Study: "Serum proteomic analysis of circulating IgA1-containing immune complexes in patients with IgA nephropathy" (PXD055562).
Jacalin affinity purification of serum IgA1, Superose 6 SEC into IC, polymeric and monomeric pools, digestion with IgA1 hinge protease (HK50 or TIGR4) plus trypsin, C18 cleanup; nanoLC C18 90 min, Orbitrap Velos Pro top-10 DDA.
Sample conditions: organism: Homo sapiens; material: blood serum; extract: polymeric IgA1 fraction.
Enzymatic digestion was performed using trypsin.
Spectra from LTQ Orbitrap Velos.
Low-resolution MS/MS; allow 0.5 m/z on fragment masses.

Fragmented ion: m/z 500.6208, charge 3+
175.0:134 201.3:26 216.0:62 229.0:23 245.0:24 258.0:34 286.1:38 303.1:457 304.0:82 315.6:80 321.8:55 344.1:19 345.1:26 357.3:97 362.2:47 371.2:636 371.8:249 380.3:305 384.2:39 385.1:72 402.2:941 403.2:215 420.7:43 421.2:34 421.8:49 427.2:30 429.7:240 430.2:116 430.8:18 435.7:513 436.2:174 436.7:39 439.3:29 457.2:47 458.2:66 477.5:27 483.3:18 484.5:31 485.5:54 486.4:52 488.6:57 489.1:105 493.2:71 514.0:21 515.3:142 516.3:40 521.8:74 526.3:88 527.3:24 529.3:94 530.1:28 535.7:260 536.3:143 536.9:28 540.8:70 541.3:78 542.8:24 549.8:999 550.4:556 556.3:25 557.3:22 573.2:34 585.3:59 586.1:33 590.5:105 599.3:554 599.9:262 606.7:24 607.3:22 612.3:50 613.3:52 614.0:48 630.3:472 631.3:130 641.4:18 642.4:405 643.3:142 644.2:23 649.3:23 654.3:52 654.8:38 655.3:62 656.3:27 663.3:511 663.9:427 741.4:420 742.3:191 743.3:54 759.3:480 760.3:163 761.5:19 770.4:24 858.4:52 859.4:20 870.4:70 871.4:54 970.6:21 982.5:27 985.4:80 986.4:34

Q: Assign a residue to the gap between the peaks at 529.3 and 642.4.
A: The match is leucine or isoleucine (L/I): gap 113.1, residue mass 113.1.

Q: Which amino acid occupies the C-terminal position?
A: Arginine (R)

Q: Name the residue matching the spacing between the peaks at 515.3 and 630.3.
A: The observed gap, 115.0, agrees with the residue mass of aspartate (D), 115.0.

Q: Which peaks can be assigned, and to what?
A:
| m/z | ion |
|---|---|
| 175.0 | y1 |
| 216.0 | b2 |
| 286.1 | y2-NH3 |
| 303.1 | y2 |
| 315.6 | y5^2 |
| 371.2 | b7^2 |
| 380.3 | y6^2 |
| 384.2 | y3-H2O |
| 385.1 | y3-NH3 |
| 402.2 | y3 |
| 403.2 | y3 iso1 |
| 429.7 | y7^2 |
| 435.7 | b8^2 |
| 458.2 | b4 |
| 493.2 | b9^2 |
| 515.3 | y4 |
| 516.3 | y4 iso1 |
| 521.8 | y9^2 |
| 529.3 | b5 |
| 530.1 | b5 iso1 |
| 549.8 | b10^2 |
| 590.5 | b11-H2O^2 |
| 599.3 | b11^2 |
| 612.3 | y5-H2O |
| 613.3 | y5-NH3 |
| 630.3 | y5 |
| 631.3 | y5 iso1 |
| 642.4 | b6 |
| 643.3 | b6 iso1 |
| 663.3 | b12^2 |
| 741.4 | b7 |
| 742.3 | b7 iso1 |
| 759.3 | y6 |
| 760.3 | y6 iso1 |
| 858.4 | y7 |
| 859.4 | y7 iso1 |
| 870.4 | b8 |
| 985.4 | b9 |
| 986.4 | b9 iso1 |

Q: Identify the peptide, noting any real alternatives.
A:
  SKLEALVEDLVQR, 99%

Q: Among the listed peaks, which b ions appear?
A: b2, b4, b5, b6, b7, b8, b9, b10, b11 and b12.

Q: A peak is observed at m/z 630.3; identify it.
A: The peak at m/z 630.3 comes from y5, that is, the last 5 residues (DLVQR), charge 1+.

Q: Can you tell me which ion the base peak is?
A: At m/z 549.8 the ion is b10^2, which denotes the first 10 residues (SKLEALVEDL), charge 2+.